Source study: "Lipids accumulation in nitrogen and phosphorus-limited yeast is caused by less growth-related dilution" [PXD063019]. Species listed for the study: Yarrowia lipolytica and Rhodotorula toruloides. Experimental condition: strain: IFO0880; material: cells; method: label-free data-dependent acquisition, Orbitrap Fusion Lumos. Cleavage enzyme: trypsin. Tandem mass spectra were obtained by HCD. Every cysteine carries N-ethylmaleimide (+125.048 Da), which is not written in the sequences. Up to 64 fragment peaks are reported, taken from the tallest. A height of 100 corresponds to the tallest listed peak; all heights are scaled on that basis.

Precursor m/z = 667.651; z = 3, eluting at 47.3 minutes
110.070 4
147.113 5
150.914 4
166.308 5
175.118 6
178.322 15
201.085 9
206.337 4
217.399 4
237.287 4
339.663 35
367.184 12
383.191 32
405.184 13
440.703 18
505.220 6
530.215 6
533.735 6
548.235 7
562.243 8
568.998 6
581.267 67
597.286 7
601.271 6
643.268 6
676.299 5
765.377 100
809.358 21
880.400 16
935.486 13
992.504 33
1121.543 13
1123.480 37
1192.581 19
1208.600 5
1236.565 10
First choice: HVETNPMAEGGLPADYTAK
Match confidence: high
Lower-ranked matches: n/a
Mods: none | Intensity explained: 84% | Bonds covered: 10 of 18 | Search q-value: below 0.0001 | Specificity: one end was not made by the enzyme
Fragment annotation: 110.070 -> imm(H); 147.113 -> y1; 201.085 -> internal-AE; 339.663 -> b6++; 383.191 -> y7++; 405.184 -> b7++; 440.703 -> b8++; 505.220 -> b9++; 533.735 -> b10++; 548.235 -> internal-PADYT; 562.243 -> b11++; 581.267 -> b5; 597.286 -> y5; 765.377 -> y7; 809.358 -> b7; 880.400 -> b8; 935.486 -> y9; 992.504 -> y10; 1121.543 -> y11; 1123.480 -> b11; 1192.581 -> y12; 1236.565 -> b12